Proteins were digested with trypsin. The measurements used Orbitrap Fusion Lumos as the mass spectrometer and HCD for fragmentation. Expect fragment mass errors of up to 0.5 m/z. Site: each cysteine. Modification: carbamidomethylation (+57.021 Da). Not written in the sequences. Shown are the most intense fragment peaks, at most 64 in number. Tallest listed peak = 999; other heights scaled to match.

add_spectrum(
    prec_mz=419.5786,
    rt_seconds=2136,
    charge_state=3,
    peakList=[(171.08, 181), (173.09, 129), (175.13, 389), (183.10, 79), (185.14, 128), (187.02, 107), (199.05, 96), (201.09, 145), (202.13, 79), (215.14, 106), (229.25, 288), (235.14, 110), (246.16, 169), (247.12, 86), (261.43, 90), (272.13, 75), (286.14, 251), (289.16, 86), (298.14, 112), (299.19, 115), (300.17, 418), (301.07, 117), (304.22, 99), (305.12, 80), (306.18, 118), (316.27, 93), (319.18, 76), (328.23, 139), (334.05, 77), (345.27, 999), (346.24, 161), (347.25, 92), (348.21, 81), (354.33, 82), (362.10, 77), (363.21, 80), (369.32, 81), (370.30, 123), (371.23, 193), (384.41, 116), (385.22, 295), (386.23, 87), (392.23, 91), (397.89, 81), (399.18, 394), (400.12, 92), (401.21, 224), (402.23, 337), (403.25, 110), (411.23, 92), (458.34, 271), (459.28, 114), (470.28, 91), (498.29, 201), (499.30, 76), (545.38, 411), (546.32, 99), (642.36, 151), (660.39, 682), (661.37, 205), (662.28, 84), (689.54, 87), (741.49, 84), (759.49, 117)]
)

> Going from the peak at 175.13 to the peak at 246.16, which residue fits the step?
The spacing of 71.03 matches alanine (A), whose residue mass is 71.04.

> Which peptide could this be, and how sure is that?
IDAVVVDSIVAR
Posterior probability: 0.99

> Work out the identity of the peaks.
175.13 y1
246.16 y2
345.27 y3
458.34 y4
545.38 y5
660.39 y6
759.49 y7
300.17 b3
399.18 b4
498.29 b5
299.19 b6^2+
328.23 y3-NH3
272.13 a3
371.23 a4 or y7-H2O^2+
470.28 a5 or y9-H2O^2+
400.12 b4 isotope
459.28 y4 isotope
499.30 b5 isotope
546.32 y5 isotope
661.37 y6 isotope

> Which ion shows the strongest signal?
The identity of the m/z 345.27 peak is y3: the last 3 residues (VAR), charge 1+.

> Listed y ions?
y1, y2, y3, y4, y5, y6 and y7.